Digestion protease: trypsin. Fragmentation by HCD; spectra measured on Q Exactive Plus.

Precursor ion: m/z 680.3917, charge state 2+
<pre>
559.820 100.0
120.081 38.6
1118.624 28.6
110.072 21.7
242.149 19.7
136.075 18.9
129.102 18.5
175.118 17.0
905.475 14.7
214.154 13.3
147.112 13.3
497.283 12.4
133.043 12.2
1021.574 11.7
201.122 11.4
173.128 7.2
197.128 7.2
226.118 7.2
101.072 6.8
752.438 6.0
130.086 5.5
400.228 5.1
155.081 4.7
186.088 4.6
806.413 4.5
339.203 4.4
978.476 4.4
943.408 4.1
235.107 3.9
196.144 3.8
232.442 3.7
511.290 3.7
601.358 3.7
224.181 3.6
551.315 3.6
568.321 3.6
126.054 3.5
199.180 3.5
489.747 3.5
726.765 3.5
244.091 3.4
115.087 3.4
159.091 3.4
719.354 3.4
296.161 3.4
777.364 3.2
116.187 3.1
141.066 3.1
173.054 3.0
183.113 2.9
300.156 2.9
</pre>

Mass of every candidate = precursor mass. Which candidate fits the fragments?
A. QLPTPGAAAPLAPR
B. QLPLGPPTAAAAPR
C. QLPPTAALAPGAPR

Choose C, QLPPTAALAPGAPR. Tally of matched b and y ions: 7 for A, 7 for B and 11 for C.

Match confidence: secure, 99%
Ion assignments: 559.820 [y12++] | 1118.624 [y12] | 242.149 [b2] | 175.118 [y1] | 214.154 [a2] | 497.283 [y5] | 1021.574 [y11] | 226.118 [int(APG)] | 101.072 [a1] | 752.438 [y8] | 400.228 [y4] | 155.081 [int(PG)] | 339.203 [b3] | 511.290 [y11++] | 551.315 [int(PPTAAL)] | 568.321 [y6] | 296.161 [int(PPT)]